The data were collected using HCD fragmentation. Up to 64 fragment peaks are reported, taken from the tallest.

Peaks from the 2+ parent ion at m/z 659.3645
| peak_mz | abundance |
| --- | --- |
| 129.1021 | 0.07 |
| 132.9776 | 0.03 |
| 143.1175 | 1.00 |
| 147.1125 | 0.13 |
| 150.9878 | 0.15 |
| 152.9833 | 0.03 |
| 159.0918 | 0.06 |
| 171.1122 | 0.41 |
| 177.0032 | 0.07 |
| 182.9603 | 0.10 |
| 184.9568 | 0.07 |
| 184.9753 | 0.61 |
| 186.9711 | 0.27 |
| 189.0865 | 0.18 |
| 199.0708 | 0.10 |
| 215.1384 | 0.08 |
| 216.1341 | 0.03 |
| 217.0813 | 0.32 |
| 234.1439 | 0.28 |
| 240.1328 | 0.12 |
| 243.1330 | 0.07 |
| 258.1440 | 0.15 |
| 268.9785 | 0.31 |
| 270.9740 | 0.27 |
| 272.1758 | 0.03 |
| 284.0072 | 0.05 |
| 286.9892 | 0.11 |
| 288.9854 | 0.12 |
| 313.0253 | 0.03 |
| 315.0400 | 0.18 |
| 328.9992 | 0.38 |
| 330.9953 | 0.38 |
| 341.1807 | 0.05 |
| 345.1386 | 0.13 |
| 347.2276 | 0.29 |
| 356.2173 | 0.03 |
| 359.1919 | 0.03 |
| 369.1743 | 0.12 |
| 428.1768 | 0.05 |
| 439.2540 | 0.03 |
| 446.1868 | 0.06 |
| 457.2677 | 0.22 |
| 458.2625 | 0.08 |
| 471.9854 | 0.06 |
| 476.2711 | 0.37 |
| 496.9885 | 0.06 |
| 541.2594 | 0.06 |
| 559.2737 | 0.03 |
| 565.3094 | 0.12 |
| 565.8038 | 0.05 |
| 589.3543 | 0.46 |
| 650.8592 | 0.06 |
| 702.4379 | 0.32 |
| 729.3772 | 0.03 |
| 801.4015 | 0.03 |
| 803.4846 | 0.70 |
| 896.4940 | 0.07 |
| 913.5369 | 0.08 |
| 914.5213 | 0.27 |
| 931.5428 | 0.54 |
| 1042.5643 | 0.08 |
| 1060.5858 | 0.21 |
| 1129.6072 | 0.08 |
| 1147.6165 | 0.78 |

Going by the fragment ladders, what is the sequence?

The precursor m/z of 659.3645 at charge 2+ translates to a neutral mass of 1316.714 Da.

y-ion ladder, read starting at the C-terminus, from H2O plus a proton (19.018):
y1 147.1125: +128.0947 = K
y2 234.1439: +87.0314 = S
y3 347.2276: +113.0837 = L/I
y4 476.2711: +129.0435 = E
y5 589.3543: +113.0832 = L/I
y6 702.4379: +113.0836 = L/I
y7 803.4846: +101.0467 = T
y8 931.5428: +128.0582 = Q
y9 1060.5858: +129.0430 = E
y10 1147.6165: +87.0307 = S
Going from the last y ion to the whole peptide (MH+): 170.11 = perhaps A + V, or G + L/I (order unknown)

b series, N-terminal residue first, counted from a proton (1.007):
b2 171.1122: +170.1049 = perhaps A + V, or G + L/I (order unknown)
b3 258.1440: +87.0318 = S
b? 729.3772: +471.2332 = an open gap

Reading, N- to C-terminus: (170.1049 Da)SEQTLLELSK (unresolved stretches are given as masses). Each L may be isoleucine.

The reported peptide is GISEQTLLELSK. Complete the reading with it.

- GI: calculated 170.106, observed 170.1049
Calculated mass 1316.719 Da; observed 1316.714 Da.

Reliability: 0.99
Fragment annotation: a2 = 143.1175 | y10 = 1147.6165 | y7 = 803.4846 | y8 = 931.5428 | y5 = 589.3543 | b2 = 171.1122 | y4 = 476.2711 | y6 = 702.4379 | SE internal = 217.0813 | y3 = 347.2276 | y2 = 234.1439 | y8-NH3 = 914.5213 | y8-H2O^2 = 457.2677 | y9 = 1060.5858 | SE-CO internal = 189.0865 | b3 = 258.1440 | SEQ internal = 345.1386 | y1 = 147.1125 | b4-H2O = 369.1743 | y10-H2O^2 = 565.3094 | b3-H2O = 240.1328 | SE-H2O internal = 199.0708 | y10-H2O = 1129.6072 | TL internal = 215.1384 | y8-H2O = 913.5369 | y4-H2O = 458.2625 | LE internal = 243.1330 | y1-H2O = 129.1021 | SEQT internal = 446.1868 | y10-NH3^2 = 565.8038 | LLE internal = 356.2173 | b7 = 729.3772 | y2-H2O = 216.1341